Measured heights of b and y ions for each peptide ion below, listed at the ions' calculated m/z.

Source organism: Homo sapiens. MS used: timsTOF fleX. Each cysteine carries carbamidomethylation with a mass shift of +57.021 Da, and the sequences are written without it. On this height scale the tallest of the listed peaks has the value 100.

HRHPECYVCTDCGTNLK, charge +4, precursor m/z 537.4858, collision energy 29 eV
807.37 | 100 <y_7>
808.31 | 57 <b_12(2+)>
908.41 | 69 <y_8>
980.42 | 55 <b_7>
1068.44 | 20 <y_9>
1079.48 | 31 <b_8>

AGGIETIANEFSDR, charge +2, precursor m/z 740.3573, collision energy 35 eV
529.26 | 58 <b_6>
838.37 | 30 <y_7>
951.45 | 80 <y_8>
956.47 | 35 <b_10>
1052.50 | 100 <y_9>
1181.54 | 31 <y_10>

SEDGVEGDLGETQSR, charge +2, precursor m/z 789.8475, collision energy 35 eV
617.24 | 13 <b_6>
677.32 | 16 <y_6>
789.29 | 63 <b_8>
790.41 | 53 <y_7>
905.43 | 100 <y_8>
962.45 | 68 <y_9>
1091.50 | 35 <y_10>

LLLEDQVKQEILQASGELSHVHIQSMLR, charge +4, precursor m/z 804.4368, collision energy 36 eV
797.41 | 67 <y_14(2+)>
832.93 | 74 <y_15(2+)>
884.48 | 32 <y_7>
896.96 | 100 <y_16(2+)>
939.55 | 61 <b_8>
948.01 | 44 <b_17(2+)>
953.50 | 59 <y_17(2+)>
983.55 | 12 <y_8>
1010.04 | 65 <y_18(2+)>
1067.61 | 14 <b_9>
1074.57 | 88 <y_19(2+)>
1196.65 | 73 <b_10>

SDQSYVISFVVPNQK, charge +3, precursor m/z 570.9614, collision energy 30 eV
581.22 | 100 <b_5>
831.47 | 65 <y_7>
880.40 | 42 <b_8>
918.50 | 81 <y_8>
1027.47 | 100 <b_9>
1031.59 | 35 <y_9>

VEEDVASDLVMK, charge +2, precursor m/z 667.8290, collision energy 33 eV
473.19 | 47 <b_4>
862.47 | 100 <y_8>
958.44 | 53 <b_9>
977.50 | 83 <y_9>
1106.54 | 95 <y_10>

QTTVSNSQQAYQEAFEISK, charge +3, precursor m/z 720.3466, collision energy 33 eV
721.35 | 65 <y_12(2+)>
823.42 | 90 <y_7>
846.40 | 47 <b_8>
951.48 | 80 <y_8>
965.46 | 22 <y_17(2+)>
974.45 | 53 <b_9>
1045.49 | 100 <b_10>
1114.54 | 47 <y_9>
1185.58 | 51 <y_10>

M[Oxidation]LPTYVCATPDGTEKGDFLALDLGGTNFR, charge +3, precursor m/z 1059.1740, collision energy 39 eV
876.95 | 61 <y_16(2+)>
879.43 | 95 <y_8>
881.39 | 52 <b_7>
926.91 | 77 <b_17(2+)>
952.43 | 77 <b_8>
992.52 | 62 <y_9>
1053.47 | 72 <b_9>
1056.98 | 74 <b_19(2+)>
1062.02 | 100 <y_20(2+)>
1063.55 | 18 <y_10>
1112.55 | 90 <y_21(2+)>

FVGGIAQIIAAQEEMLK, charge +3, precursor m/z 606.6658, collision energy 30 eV
460.23 | 85 <y_8(2+)>
786.43 | 38 <y_15(2+)>
786.45 | 77 <b_8>
848.42 | 100 <y_7>
919.46 | 16 <y_8>
1032.54 | 72 <y_9>
1145.62 | 33 <y_10>

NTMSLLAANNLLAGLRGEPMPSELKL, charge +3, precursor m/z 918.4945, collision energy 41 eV
731.38 | 19 <b_7>
914.50 | 49 <y_8>
919.51 | 25 <y_17(2+)>
920.49 | 49 <b_18(2+)>
976.54 | 47 <y_18(2+)>
1012.05 | 100 <y_19(2+)>
1047.57 | 72 <y_20(2+)>
1104.11 | 47 <y_21(2+)>
1160.66 | 43 <y_22(2+)>
1204.17 | 37 <y_23(2+)>

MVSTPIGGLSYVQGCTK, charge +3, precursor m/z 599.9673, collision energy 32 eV
516.25 | 42 <b_5>
593.27 | 81 <y_5>
690.35 | 91 <y_13(2+)>
692.34 | 58 <y_6>
743.38 | 79 <b_8>
855.40 | 44 <y_7>
856.46 | 21 <b_9>
942.43 | 100 <y_8>
943.49 | 89 <b_10>
1055.52 | 46 <y_9>
1106.56 | 49 <b_11>
1112.54 | 23 <y_10>
1169.56 | 49 <y_11>